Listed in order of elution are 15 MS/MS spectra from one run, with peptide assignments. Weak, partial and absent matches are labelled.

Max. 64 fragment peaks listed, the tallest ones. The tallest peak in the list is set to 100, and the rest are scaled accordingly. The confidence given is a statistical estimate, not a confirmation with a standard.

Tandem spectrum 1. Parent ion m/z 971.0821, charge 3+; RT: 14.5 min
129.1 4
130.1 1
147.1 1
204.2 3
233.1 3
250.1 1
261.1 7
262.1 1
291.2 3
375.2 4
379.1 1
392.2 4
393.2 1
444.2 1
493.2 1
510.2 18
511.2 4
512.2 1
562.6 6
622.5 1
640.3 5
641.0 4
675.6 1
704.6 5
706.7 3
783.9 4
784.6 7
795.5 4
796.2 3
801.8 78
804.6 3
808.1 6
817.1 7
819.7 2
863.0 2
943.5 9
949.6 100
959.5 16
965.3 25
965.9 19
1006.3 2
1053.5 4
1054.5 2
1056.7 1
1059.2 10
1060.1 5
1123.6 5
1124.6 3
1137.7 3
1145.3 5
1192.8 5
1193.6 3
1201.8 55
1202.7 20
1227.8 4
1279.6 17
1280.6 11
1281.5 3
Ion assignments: 204.2: y2 +GK | 291.2: y3 +S | 392.2: y4 +T | 1053.5: y10 | 1279.6: y12 +PE | 640.3: y12++ | 704.6: y13++ +K | 804.6: y15++ +AE | 1059.2: y19++ | 1201.8: y22++ +LGD | 801.8: y22+++ | 261.1: b2 +ME | 510.2: b4 +NC(+31.99) | 817.1: b14++ | 129.1: y1-H2O | 1192.8: y22-H2O++ | 233.1: a2 | 965.3: precursor-H2O+++ | 393.2: y4 13C | 511.2: b4 13C | 1054.5: y10 13C | 1280.6: y12 13C
Match: MENC(+31.99)LGDSRHEAEKPETSENTETSGK (prob. 0.90)
Calculated monoisotopic mass: 2910.2244 Da
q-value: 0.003
Source protein: LIM domain and actin-binding protein 1 (Lima1, Q9ERG0)
Position in protein: 161-186

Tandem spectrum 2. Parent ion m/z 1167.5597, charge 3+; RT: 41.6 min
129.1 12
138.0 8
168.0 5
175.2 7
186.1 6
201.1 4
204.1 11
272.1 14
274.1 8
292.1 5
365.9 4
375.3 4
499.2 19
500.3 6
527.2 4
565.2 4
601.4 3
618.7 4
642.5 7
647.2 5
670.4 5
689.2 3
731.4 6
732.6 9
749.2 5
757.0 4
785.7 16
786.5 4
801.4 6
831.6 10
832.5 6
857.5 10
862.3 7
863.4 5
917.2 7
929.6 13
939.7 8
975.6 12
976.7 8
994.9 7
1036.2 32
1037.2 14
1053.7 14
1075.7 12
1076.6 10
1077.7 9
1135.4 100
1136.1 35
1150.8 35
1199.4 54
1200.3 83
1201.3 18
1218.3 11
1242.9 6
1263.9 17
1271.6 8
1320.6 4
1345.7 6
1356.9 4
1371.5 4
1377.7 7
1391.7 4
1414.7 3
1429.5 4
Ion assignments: 929.6: y9 | 1199.4: y24++ | 1263.9: y25++ +K | 175.2: b2 +SS | 272.1: b3 +P | 749.2: b8 | 862.3: b9 +I | 975.6: b10 +L | 129.1: y1-H2O | 1271.6: y26-H3PO4++ | 731.4: b8-H2O | 1377.7: b14-NH3 | 1414.7: b30-H3PO4++ | 1075.7: a11 | 976.7: b10 13C
Match: SSPCSTGEILKPPPPSEGSPKAVASS(+79.97)PAANNSEVK (prob. 0.35) or SSPCSTGEILKPPPPSEGS(+79.97)PKAVASSPAANNSEVK (prob. 0.20) or SSPCSTGEILKPPPPS(+79.97)EGSPKAVASSPAANNSEVK (prob. 0.15) or SSPCSTGEILKPPPPSEGSPKAVAS(+79.97)SPAANNSEVK (prob. 0.10)
Positional isomers that this scan does not fully resolve.
Source protein: Calmodulin-regulated spectrin-associated protein 3 (Camsap3, Q80VC9)
Position in protein: 530-564

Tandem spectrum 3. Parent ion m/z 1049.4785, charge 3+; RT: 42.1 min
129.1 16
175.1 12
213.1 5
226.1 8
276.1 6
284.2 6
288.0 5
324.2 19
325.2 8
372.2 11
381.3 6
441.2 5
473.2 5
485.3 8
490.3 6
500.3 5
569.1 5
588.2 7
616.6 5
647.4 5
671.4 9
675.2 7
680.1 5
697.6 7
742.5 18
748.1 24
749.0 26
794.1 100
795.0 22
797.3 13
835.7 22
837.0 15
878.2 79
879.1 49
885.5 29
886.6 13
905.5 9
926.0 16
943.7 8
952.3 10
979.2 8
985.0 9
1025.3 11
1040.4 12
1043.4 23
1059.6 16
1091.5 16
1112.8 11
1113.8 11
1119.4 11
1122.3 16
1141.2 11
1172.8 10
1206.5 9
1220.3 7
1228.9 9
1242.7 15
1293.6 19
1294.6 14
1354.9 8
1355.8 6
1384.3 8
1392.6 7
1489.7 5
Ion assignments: 175.1: y1 +R | 490.3: y4 +ESV | 1091.5: y9 | 1206.5: y10 +D | 1293.6: y11 +S | 647.4: y11++ | 1392.6: y12 +V | 1489.7: y13 +P | 794.1: y14++ +P | 1025.3: y18++ | 671.4: b6 | 885.5: b8 +TI | 473.2: y4-NH3 | 1384.3: b25-H2O++ | 1043.4: precursor-H2O+++ | 886.6: b8 13C | 1294.6: y11 13C
Match: NTTKPETIPDMEDSPPVSDSEEQQESVR via the M+1 peak (prob. 0.90)
Calculated monoisotopic mass: 3144.4041 Da
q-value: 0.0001
Source protein: Death-inducer obliterator 1 (Dido1, Q8C9B9)
Position in protein: 789-816

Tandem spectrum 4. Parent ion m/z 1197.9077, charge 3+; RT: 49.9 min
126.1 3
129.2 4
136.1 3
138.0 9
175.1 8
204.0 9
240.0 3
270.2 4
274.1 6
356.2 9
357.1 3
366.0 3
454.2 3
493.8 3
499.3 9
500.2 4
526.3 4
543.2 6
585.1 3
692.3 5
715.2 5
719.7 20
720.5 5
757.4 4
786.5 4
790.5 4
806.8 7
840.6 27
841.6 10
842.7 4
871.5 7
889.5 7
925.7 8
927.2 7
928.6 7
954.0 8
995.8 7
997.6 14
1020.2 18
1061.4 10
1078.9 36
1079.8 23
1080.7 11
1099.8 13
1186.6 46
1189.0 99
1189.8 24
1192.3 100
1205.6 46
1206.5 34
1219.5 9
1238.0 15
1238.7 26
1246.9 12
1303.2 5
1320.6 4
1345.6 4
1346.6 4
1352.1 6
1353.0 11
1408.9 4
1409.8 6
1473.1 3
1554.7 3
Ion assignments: 175.1: y1 +R | 543.2: y5 | 1099.8: y10 | 954.0: y17++ | 997.6: y18++ +S | 1219.5: y21++ +WKE | 1352.1: y23++ +HE | 1408.9: y24++ +L | 1473.1: y25++ +Q | 1189.0: b21++ | 1246.9: b22++ +D | 526.3: y5-NH3 | 366.0: b5-NH3 | 757.4: b8-H2O | 871.5: b9-NH3 | 1238.0: b22-H2O++ or b22-NH3++ | 136.1: Y immonium
Match: NGGGPTYQLHEWKESTSYGRQDGTVWIPSPSR via the M+1 peak (prob. 0.75) or N(+0.98)GGGPTYQLHEWKESTSYGRQDGTVWIPSPSR (prob. 0.10)
The extra dalton could be deamidation or an isotope peak.
Source protein: Pleckstrin homology domain-containing family A member 6 (Plekha6, Q7TQG1)
Position in protein: 398-429

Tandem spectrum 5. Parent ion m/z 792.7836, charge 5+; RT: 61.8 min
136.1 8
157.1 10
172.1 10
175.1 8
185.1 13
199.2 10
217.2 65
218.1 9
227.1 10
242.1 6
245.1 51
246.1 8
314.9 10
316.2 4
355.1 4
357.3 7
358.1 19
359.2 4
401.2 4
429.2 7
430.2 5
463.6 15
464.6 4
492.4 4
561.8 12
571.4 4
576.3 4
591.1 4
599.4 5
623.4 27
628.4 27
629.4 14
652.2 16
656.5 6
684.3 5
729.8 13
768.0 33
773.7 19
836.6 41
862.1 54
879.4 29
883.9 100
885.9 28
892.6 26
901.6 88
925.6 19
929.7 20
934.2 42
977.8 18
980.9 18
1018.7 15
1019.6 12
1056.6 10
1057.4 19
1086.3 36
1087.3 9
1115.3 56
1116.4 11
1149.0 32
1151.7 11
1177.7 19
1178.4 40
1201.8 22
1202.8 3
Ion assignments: 175.1: y1 +R | 357.3: y6++ | 925.6: y8 +PD | 463.6: y8++ | 656.5: y12++ | 729.8: y13++ +F | 773.7: y14++ +S | 934.2: y17++ +PSH | 977.8: y18++ +S | 652.2: y18+++ | 1056.6: y20++ +GT | 1018.7: y28+++ | 1115.3: y31+++ +SSD | 1149.0: y32+++ +T | 1177.7: y33+++ +S | 245.1: b2 +ML | 358.1: b3 +L | 429.2: b4 +A | 883.9: b25+++ | 157.1: y1-H2O | 227.1: b2-H2O | 599.4: b6-H2O | 217.2: a2 | 401.2: a4 | 1086.3: y30+++ or b21-H2O++ | 136.1: Y immonium | 359.2: b3 13C
Match: MLLASTSSDDFDRASYSGTSPSHSFISGEPDRVLVAR via the M+1 peak (prob. 0.99)
Calculated monoisotopic mass: 3957.8803 Da
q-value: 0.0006
Source protein: Pleckstrin homology-like domain family B member 2 (Phldb2, Q8K1N2)
Position in protein: 340-376

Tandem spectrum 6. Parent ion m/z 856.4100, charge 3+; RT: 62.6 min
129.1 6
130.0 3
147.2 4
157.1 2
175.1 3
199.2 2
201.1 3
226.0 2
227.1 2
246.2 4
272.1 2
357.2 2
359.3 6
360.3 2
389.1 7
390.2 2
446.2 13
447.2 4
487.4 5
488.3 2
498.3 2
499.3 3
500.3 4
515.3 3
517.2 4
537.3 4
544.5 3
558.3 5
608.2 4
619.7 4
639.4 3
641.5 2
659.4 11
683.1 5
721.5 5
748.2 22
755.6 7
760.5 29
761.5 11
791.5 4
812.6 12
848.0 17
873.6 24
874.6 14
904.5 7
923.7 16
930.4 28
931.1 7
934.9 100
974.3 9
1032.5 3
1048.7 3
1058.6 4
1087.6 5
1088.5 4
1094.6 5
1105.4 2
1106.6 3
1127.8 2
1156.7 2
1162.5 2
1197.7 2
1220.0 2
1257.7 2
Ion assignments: 147.2: y1 +K | 246.2: y2 +V | 359.3: y3 +I | 487.4: y4 +Q | 558.3: y5 +A | 659.4: y6 +T | 760.5: y7 +T | 873.6: y8 +L | 1058.6: y10 +NA | 1087.6: b10 | 544.5: b10++ | 755.6: b14++ | 812.6: b15++ +N | 848.0: b16++ +A | 904.5: b17++ +L | 641.5: y6-H2O | 360.3: y3 13C | 761.5: y7 13C | 874.6: y8 13C | 1088.5: b10 13C
Match: KKTDDDAEAICS(-18.01)M(+15.99)CNALTTAQIVK (prob. 0.75)

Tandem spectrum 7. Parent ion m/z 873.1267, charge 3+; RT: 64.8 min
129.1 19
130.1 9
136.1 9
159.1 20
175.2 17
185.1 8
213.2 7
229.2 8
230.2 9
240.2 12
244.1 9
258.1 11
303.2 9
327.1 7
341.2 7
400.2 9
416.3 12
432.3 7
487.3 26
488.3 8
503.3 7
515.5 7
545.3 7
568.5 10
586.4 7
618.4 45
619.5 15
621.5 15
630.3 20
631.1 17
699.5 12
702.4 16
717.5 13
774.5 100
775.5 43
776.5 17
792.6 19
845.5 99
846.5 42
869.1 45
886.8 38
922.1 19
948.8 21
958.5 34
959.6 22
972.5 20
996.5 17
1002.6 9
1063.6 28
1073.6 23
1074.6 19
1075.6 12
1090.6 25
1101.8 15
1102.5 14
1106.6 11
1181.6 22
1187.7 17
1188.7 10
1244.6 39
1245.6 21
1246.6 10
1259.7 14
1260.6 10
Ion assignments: 175.2: y1 +R | 303.2: y2 +Q | 416.3: y3 +L | 618.4: y5 +MA | 717.5: y6 +V | 774.5: y7 +G | 845.5: y8 +A | 958.5: y9 +L | 1073.6: y10 +D | 1187.7: y11 +N | 1244.6: y12 +G | 258.1: b2 +EK | 586.4: b5 +TKV | 699.5: b6 +I | 1259.7: b11 | 630.3: b11++ | 515.5: b14+++ +LGN | 886.8: b16++ +DL | 922.1: b17++ +A | 240.2: b2-H2O | 341.2: b3-H2O | 568.5: b5-H2O | 230.2: a2 | 244.1: b4++ or y4++ | 487.3: y4 or b4 | 619.5: y5 13C | 775.5: y7 13C | 846.5: y8 13C | 1074.6: y10 13C | 1188.7: y11 13C | 1245.6: y12 13C | 1260.6: b11 13C
Match: EKTKVIESTQDLGNDLAGVMALQR via the M+1 peak (prob. 0.85)
Calculated monoisotopic mass: 2615.3589 Da
Source protein: Spectrin beta chain, non-erythrocytic 1 (Sptbn1, Q62261)
Position in protein: 973-996

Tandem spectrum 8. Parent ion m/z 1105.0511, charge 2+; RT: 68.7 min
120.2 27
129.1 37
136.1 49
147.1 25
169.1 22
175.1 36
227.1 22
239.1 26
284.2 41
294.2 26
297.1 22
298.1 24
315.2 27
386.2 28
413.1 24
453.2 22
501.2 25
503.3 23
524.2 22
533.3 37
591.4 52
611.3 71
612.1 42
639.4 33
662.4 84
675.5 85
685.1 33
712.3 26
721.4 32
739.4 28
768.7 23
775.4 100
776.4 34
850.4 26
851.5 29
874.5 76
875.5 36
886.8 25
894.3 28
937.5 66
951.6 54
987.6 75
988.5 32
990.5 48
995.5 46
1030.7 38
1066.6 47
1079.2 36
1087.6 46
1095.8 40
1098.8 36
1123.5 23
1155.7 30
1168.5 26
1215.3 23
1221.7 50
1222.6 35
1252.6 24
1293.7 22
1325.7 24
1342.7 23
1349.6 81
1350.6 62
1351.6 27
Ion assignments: 147.1: y1 +K | 533.3: y4 +EEK | 662.4: y5 +E | 775.4: y6 +I | 874.5: y7 +V | 987.6: y8 +I | 1342.7: y11 +QQV | 524.2: b5 | 639.4: b6 +D | 995.5: b9 +VEQ | 1123.5: b10 +Q | 129.1: y1-H2O | 386.2: y3-H2O | 1325.7: y11-NH3 | 169.1: b2-H2O | 1095.8: precursor-H2O++ | 776.4: y6 13C | 875.5: y7 13C | 988.5: y8 13C
Match: SVVC(+47.98)SDVEQQVIVIEEEKK (prob. 0.85)
Calculated monoisotopic mass: 2208.0831 Da
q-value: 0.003
Source protein: Probable ATP-dependent RNA helicase DDX46 (Ddx46, Q569Z5)
Position in protein: 587-605

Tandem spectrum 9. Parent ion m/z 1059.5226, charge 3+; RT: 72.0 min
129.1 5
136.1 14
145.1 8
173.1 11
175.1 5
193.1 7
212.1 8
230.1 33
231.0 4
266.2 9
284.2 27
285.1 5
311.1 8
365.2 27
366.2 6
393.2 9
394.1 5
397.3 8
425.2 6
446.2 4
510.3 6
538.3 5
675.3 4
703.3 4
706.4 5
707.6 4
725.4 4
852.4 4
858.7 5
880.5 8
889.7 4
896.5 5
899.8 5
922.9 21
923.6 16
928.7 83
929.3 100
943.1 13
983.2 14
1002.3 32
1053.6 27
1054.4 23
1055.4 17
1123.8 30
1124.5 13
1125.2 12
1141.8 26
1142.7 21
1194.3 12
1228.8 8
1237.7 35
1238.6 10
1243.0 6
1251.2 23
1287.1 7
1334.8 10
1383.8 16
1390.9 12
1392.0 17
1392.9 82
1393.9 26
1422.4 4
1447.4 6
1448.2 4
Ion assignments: 284.2: y2 +HK | 397.3: y3 +I | 510.3: y4 +L | 1124.5: y19++ | 1237.7: y21++ +NI | 1287.1: y22++ +V | 858.7: y22+++ | 1392.9: y24++ +PN | 928.7: y24+++ | 983.2: y25+++ +Y | 1002.3: y26+++ +G | 173.1: b2 +TA | 230.1: b3 +G | 393.2: b4 +Y | 703.3: b7 +PNV | 1390.9: b25++ | 1447.4: b26++ +I | 129.1: y1-H2O | 266.2: y2-H2O | 1228.8: y21-H2O++ | 1383.8: y24-H2O++ | 212.1: b3-H2O | 145.1: a2 | 365.2: a4 | 675.3: a7 | 1053.6: precursor-H2O+++ | 136.1: Y immonium
Match: TAGYPNVNIHN(+0.98)FTTSWRDGMAFNALIHK (prob. 0.35) or TAGYPNVNIHNFTTSWRDGMAFN(+0.98)ALIHK (prob. 0.25) or TAGYPNVN(+0.98)IHNFTTSWRDGMAFNALIHK (prob. 0.15)
Positional isomers that this scan does not fully resolve.

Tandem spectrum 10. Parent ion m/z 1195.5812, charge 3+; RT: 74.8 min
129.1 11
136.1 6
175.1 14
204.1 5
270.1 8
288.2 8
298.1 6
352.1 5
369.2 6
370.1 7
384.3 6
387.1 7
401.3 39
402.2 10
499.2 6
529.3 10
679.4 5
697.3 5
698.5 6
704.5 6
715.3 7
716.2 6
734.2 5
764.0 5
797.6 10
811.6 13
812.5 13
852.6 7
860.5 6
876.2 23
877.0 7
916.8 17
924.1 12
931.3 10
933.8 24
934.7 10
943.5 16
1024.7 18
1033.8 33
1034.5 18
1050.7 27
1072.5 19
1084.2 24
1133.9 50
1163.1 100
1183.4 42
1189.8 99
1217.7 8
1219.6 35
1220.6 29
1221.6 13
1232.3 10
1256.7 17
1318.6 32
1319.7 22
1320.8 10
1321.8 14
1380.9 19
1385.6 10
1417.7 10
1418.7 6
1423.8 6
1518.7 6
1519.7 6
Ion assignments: 175.1: y1 +R | 401.3: y3 +PE | 529.3: y4 +Q | 715.3: y5 +W | 943.5: y7 +NN | 1072.5: y8 +E | 1219.6: y9 +F | 1318.6: y10 +V | 1417.7: y11 +V | 1518.7: y12 +T | 1050.7: y17++ | 852.6: y21+++ | 387.1: b5 | 697.3: b7 +FY | 1385.6: b13 | 811.6: b15++ +VH | 876.2: b16++ +E | 933.8: b17++ +D | 1033.8: b19++ +SL | 1084.2: b20++ +T | 1133.9: b21++ +V | 1183.4: b22++ +V | 1256.7: b23++ +F | 384.3: y3-NH3 | 698.5: y5-NH3 | 298.1: b4-H2O | 369.2: b5-H2O | 370.1: b5-NH3 | 679.4: b7-H2O | 1024.7: b19-H2O++ | 288.2: a4 | 136.1: Y immonium | 402.2: y3 13C | 1220.6: y9 13C | 1319.7: y10 13C | 1418.7: y11 13C
Match: GSNGAFYKGFIKDVHEDSLTVVFENNWQPER via the M+1 peak (prob. 0.90)
Calculated monoisotopic mass: 3582.7168 Da
Source protein: RNA-binding protein FXR1 (Fxr1, Q61584)
Position in protein: 10-40

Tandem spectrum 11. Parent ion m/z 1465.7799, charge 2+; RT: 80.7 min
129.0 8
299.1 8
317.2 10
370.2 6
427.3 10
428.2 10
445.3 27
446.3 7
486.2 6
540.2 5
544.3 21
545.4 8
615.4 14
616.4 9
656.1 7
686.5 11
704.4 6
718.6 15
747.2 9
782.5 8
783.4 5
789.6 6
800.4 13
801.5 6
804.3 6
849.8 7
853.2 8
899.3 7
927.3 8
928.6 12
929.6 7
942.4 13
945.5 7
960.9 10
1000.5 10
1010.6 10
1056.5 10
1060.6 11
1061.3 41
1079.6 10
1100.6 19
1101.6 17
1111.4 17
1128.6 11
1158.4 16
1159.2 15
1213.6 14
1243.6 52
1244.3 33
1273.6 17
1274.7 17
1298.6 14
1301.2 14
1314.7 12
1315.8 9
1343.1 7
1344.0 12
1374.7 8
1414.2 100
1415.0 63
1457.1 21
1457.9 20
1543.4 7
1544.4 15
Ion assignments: 317.2: y3 +AVK | 544.3: y5 +VQ | 615.4: y6 +A | 686.5: y7 +A | 800.4: y8 +N | 928.6: y9 +Q | 1100.6: y11 +TA | 1213.6: y12 +I | 1314.7: y13 +T | 1301.2: y25++ | 899.3: b8 | 1000.5: b9 +T | 1273.6: b12 +SSV | 1374.7: b13 +T | 1343.1: b26++ | 129.0: y1-H2O | 299.1: y3-H2O | 782.5: y8-H2O | 427.3: y4-H2O or b4-H2O | 445.3: y4 or b4 | 1243.6: y24++ or b24++ | 1457.1: precursor-H2O++ | 545.4: y5 13C | 801.5: y8 13C | 929.6: y9 13C | 1274.7: b12 13C | 1315.8: y13 13C
Match: SLEDALNRTSSVTLQ(+0.98)TITAQNAAVQAVK (prob. 0.55) or SLEDALNRTSSVTLQTITAQ(+0.98)NAAVQAVK (prob. 0.30)
Positional isomers that this scan does not fully resolve.
Source protein: MICOS complex subunit Mic60 (Immt, Q8CAQ8)
Position in protein: 222-249

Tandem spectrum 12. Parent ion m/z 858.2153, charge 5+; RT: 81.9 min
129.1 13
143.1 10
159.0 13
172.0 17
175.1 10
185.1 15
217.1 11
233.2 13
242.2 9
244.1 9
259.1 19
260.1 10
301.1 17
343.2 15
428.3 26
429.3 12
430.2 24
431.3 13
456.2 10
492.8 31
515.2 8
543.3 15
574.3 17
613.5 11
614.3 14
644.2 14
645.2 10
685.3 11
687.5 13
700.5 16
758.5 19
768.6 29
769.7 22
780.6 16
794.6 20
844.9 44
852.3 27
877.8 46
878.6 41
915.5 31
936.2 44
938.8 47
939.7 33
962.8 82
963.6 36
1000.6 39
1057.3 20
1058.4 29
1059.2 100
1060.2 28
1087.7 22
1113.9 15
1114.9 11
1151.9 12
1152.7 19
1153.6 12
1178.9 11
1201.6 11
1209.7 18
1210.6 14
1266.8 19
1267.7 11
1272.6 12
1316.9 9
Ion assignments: 574.3: y5 | 687.5: y6 +L | 758.5: y7 +A | 492.8: y9++ +PE | 1272.6: y13 | 936.2: y18++ | 1057.3: y20++ +EL | 1113.9: y21++ +N | 1178.9: y22++ +E | 1000.6: y27+++ | 794.6: b12++ | 1087.7: b17++ | 768.6: b18+++ +E | 844.9: b20+++ +LD | 962.8: b23+++ +SMH | 129.1: y1-H2O | 242.2: y2-H2O | 233.2: a2 | 159.0: W immonium
Match: FLQDHKEFENWLQQSENELDSMHKGGSSPEALNSLLK via the M+1 peak (prob. 0.75) or FLQDHKEFEN(+0.98)WLQQSENELDSMHKGGSSPEALNSLLK (prob. 0.05)

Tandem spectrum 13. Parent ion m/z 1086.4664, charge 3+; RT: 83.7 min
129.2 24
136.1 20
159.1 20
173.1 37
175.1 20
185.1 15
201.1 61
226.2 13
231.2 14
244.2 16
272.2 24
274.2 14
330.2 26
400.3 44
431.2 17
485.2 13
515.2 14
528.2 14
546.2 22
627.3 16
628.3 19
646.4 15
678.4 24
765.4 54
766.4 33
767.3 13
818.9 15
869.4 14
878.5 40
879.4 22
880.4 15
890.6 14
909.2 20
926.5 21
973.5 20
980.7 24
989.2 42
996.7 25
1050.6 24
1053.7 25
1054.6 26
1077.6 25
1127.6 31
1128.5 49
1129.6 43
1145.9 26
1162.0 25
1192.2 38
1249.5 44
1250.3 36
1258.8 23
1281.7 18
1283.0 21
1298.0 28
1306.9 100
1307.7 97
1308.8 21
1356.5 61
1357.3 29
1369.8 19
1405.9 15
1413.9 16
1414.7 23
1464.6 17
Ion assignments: no ion series assigned
Match: unassigned

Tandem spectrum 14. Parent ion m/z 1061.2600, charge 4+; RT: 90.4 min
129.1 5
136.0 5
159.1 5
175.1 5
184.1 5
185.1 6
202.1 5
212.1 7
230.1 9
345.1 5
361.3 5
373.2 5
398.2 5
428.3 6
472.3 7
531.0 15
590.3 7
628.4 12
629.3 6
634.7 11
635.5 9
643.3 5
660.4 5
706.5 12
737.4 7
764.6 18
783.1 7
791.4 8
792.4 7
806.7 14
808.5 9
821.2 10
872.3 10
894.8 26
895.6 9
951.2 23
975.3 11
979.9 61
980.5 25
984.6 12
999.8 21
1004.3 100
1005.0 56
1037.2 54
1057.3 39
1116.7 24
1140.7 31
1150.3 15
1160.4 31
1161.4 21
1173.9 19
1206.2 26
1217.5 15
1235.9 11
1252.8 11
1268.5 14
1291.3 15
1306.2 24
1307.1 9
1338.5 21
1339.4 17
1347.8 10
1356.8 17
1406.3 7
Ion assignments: 175.1: y1 +R | 428.3: y3 +RP | 531.0: y9++ | 764.6: y14++ | 821.2: y15++ +L | 894.8: y16++ +F | 1116.7: y20++ | 1160.4: y21++ +S | 1347.8: y24++ +DFL | 984.6: y26+++ +EK | 1206.2: y32+++ | 1306.2: y34+++ +NW | 230.1: b2 +ND | 1356.8: b36+++ | 212.1: b2-H2O | 1252.8: b22-H3PO4++ | 202.1: a2 | 951.2: y17++ or a8 | 1037.2: precursor-H3PO4++++ | 159.1: W immonium
Match: NDPNWANS(+79.97)PSKEKDFLSCDLIFLGSDAHPPLLPDRPR (prob. 0.60) or NDPNWANSPS(+79.97)KEKDFLSCDLIFLGSDAHPPLLPDRPR (prob. 0.10) or NDPNWANSPSKEKDFLS(+79.97)CDLIFLGSDAHPPLLPDRPR (prob. 0.05)
Positional isomers that this scan does not fully resolve.

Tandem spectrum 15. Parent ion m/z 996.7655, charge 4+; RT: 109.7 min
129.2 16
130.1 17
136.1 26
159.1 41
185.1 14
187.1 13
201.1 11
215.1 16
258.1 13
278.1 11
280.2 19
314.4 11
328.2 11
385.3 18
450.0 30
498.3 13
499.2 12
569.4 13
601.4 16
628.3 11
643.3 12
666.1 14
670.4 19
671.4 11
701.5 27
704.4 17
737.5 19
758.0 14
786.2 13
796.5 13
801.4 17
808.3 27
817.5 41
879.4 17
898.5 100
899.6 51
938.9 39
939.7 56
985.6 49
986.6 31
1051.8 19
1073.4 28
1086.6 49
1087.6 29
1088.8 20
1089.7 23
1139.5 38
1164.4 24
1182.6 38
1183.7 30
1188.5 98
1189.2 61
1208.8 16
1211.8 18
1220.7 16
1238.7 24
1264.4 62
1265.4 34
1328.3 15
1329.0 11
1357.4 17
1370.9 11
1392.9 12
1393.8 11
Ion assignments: 385.3: y3 +PLR | 498.3: y4 +L | 569.4: y5 +A | 670.4: y6 +T | 801.4: y7 +M | 898.5: y8 +P | 450.0: y8++ | 985.6: y9 +S | 1086.6: y10 +T | 938.9: y16++ | 601.4: b7 | 666.1: b13++ | 701.5: b14++ +A | 1182.6: b22++ | 1264.4: b23++ +Y | 1357.4: b24++ +W | 1392.9: b25++ +A | 215.1: a3 | 136.1: Y immonium | 159.1: W immonium | 899.6: y8 13C | 986.6: y9 13C | 1087.6: y10 13C
Match: KGGVTSAPQNGFWAVSLWYGKEYWALTSPMTALPLR via the M+1 peak (prob. 0.90)
Calculated monoisotopic mass: 3982.0240 Da
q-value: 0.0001
Source protein: Zinc finger protein RFP (Trim27, Q62158)
Position in protein: 395-430

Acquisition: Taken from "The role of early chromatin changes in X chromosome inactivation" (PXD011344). The sample was obtained from Mus musculus. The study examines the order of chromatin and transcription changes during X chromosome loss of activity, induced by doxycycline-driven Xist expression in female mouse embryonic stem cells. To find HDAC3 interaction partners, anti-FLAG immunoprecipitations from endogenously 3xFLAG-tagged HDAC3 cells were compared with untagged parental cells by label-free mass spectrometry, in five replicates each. Nuclear extracts, anti-FLAG M2 magnetic bead IP, on-bead trypsin/LysC digestion, C18 StageTip desalting; nano-LC on 50 cm C18 column, 100 min gradient, Orbitrap Fusion with HCD fragmentation and ion trap MS2; label-free quantification. Conditions of this sample: strain: TX1072 female embryonic stem cell line or derived clone; material: embryonic stem cell nuclear extract; extract: anti-FLAG immunoprecipitation, on-bead digest. The proteins underwent trypsin digestion. Fragmentation by HCD; spectra measured on Orbitrap Fusion. Low-resolution MS/MS; allow 0.5 m/z on fragment masses.